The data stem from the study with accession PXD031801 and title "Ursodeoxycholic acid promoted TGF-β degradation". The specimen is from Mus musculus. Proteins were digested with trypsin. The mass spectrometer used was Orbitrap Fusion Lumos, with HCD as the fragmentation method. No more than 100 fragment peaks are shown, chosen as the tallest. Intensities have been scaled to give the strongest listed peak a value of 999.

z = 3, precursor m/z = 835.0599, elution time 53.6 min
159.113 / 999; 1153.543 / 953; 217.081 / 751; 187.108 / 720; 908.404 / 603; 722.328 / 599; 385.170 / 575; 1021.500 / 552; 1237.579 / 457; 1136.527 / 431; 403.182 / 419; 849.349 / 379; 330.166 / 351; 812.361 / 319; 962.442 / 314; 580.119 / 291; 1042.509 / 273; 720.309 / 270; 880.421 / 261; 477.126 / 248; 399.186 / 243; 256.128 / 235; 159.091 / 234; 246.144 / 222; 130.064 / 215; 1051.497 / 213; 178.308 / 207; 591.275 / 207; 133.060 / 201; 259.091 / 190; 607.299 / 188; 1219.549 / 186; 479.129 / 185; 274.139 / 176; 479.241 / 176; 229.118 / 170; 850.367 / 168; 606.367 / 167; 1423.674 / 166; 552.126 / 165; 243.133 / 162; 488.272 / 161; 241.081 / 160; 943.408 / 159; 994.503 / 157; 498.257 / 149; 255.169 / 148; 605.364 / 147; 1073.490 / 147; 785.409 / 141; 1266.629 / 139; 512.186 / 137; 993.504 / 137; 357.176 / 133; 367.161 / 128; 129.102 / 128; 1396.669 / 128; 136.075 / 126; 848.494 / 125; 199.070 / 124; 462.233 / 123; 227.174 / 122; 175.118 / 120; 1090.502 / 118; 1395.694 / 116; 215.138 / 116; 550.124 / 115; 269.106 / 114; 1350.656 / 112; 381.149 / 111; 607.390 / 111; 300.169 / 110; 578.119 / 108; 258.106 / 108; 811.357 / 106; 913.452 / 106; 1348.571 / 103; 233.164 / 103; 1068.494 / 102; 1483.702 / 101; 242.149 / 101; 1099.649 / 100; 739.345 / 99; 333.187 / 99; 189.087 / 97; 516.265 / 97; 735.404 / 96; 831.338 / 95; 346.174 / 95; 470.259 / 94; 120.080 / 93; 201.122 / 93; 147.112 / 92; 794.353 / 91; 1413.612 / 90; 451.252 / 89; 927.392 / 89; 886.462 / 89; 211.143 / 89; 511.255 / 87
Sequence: (+26)-KM(ox)QQNIQELEEQLEEEESAR [25%]
Neutral mass: 2502.158 Da
Interpreted peaks: y12-H2O 2+ = 722.328, y7 = 849.349, y8 = 962.442, b8 = 1042.509, y6 = 720.309, y5 = 591.275, y10 = 1219.549, y9-NH3 = 1073.490, b6 = 785.409, b10-H2O = 1266.629, y4 = 462.233, y1 = 175.118, y9 = 1090.502, b7 = 913.452, y11 = 1348.571, y3 = 333.187, y7-H2O = 831.338